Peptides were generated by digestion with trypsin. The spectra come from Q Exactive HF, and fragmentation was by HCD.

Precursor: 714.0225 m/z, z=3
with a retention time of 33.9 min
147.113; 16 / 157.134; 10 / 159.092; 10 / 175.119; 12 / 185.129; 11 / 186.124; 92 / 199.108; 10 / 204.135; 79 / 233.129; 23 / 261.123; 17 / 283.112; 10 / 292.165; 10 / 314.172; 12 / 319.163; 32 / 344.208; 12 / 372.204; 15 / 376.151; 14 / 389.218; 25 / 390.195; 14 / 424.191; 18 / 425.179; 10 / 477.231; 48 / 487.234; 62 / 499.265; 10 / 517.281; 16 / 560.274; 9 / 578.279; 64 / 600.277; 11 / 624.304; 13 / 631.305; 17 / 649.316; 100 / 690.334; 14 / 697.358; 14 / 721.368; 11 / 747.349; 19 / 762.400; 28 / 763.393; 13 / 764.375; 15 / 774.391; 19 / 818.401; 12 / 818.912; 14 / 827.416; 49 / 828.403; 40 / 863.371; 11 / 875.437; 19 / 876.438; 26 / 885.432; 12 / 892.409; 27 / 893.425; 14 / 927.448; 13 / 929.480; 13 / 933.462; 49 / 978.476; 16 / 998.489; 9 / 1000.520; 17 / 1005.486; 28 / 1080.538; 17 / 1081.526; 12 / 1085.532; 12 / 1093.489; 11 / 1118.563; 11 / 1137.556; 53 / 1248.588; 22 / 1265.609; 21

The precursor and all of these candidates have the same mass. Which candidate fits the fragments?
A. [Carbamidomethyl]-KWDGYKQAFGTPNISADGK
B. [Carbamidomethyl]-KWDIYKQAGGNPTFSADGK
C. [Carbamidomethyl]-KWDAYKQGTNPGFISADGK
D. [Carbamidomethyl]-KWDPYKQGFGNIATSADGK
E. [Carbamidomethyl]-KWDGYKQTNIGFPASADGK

Final answer: D, [Carbamidomethyl]-KWDPYKQGFGNIATSADGK. Counting the matched b and y ions gives 9 for A, 11 for B, 10 for C, 20 for D and 9 for E.

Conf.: 0.85
Marked peaks:
  147.113 y1
  157.134 internal IA-28
  159.092 imm W
  185.129 internal IA
  186.124 b1
  204.135 y2
  233.129 internal PY-28
  261.123 internal PY
  292.165 internal YK
  319.163 y3
  344.208 a2
  372.204 b2
  376.151 internal DPY
  389.218 internal PYK
  390.195 y4
  477.231 y5
  487.234 b3
  517.281 internal PYKQ
  578.279 y6
  631.305 y7-18
  649.316 y7
  697.358 y14^2
  721.368 internal PYKQGF
  747.349 b5
  762.400 y8
  827.416 y16^2
  875.437 b6
  876.438 y9
  933.462 y10
  1080.538 y11
  1137.556 y12
  1248.588 y13-17
  1265.609 y13